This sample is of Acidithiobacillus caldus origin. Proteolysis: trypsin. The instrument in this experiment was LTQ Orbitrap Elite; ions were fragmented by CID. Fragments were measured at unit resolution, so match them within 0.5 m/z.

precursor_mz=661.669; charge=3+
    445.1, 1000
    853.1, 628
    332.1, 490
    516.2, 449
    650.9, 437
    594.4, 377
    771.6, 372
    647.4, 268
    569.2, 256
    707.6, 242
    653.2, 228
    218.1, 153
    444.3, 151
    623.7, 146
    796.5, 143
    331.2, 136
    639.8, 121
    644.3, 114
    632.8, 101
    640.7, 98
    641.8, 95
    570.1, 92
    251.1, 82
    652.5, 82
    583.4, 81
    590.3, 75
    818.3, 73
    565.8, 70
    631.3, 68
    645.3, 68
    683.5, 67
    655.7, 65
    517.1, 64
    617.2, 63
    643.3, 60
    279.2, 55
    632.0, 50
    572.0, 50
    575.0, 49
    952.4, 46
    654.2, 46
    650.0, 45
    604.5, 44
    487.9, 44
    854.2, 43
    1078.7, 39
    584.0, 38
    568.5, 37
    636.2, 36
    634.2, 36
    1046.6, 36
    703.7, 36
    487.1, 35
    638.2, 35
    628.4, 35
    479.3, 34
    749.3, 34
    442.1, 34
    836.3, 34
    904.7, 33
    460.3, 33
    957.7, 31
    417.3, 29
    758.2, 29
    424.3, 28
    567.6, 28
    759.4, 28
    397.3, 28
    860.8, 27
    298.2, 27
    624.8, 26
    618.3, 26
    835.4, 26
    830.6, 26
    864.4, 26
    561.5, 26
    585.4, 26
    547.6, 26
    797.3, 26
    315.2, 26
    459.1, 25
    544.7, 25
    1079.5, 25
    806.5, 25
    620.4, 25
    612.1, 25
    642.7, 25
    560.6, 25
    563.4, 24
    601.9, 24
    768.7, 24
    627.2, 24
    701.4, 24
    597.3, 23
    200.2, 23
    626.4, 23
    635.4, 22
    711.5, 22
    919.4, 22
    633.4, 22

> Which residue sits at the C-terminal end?
Lysine (K)

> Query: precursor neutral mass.
The value is 1981.985 Da, the product of (m/z − 1.00728) and 3.

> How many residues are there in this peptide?
Residues: 18.

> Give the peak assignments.
  251.1 a2
  331.2 y3
  442.1 b3
  516.2 y10^2+
  569.2 y16^3+
  583.4 b10^2+
  594.4 y12^2+
  623.7 y17^3+
  650.9 y13^2+
  707.6 y14^2+
  771.6 y15^2+
  796.5 b6
  797.3 b6 iso1
  818.3 y8
  853.1 y16^2+
  952.4 b8

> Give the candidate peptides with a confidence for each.
- DYYQILGVGRDADADAIK	0.99

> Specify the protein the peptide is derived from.
Cytochrome C biogenesis protein (BAE27_14850, A0A1E7YIX7), residues 5 to 22.

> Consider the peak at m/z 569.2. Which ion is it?
The peak at m/z 569.2 is the ion y16^3+, which here means the last 16 residues (YQILGVGRDADADAIK), charge 3+.

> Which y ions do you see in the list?
y3, y8, y10, y12, y13, y14, y15, y16 and y17.

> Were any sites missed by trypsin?
1 skipped, after R10.